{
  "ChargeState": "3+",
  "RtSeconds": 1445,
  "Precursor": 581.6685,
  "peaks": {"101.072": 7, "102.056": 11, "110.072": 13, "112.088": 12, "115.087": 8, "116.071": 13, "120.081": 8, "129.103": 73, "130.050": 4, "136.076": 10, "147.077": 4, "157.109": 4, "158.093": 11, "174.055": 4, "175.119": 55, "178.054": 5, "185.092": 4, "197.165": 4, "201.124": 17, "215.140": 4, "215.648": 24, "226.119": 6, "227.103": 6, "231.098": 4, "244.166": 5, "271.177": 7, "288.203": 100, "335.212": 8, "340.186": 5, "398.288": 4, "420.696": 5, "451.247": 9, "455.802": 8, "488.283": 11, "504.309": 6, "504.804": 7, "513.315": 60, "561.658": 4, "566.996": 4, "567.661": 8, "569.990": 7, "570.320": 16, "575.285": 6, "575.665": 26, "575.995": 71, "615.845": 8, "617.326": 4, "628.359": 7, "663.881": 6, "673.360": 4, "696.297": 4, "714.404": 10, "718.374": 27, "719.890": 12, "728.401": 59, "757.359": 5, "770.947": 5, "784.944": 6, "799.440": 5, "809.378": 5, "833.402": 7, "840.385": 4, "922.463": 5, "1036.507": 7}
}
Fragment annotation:
288.203 y2
575.995 parent-NH3(3+)
513.315 b4
728.401 b12(2+)
175.119 y1
718.374 y6
575.665 parent-H2O(3+)
719.890 b12-NH3(2+)
112.088 R-NH3 immonium
488.283 y4
158.093 y1-NH3
102.056 E immonium
615.845 y10(2+)
455.802 b7(2+)
335.212 b5(2+)
271.177 y2-NH3
833.402 y7
628.359 b10(2+)
504.804 b8-NH3(2+)
784.944 b13(2+)
504.309 b8-H2O(2+)
663.881 b11(2+)
799.440 y13-NH3(2+)
617.326 y5
157.109 y1-H2O
231.098 TE internal
673.360 y11(2+)
398.288 b3
Shortlist:
1) KLRDRLKDTEAELR [99%]
Modified residues: none
Molecular formula: C73H131N25O24
Monoisotopic mass: 1741.9799 Da
Mass error: +2.2 ppm
Intensity explained: 63%
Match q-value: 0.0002
Protein match: Endoplasmic reticulum transmembrane protein (BOX15_Mlig023493g1, A0A267E7D0)
Measured neutral mass: 1741.984 Da

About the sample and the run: The origin of the sample is Macrostomum lignano. Sample details: strain: DV1; material: tail tissue; extract: deglycosylated. Proteolytic enzyme: Lys-N. Acquisition details: instrument Q Exactive, fragmentation HCD.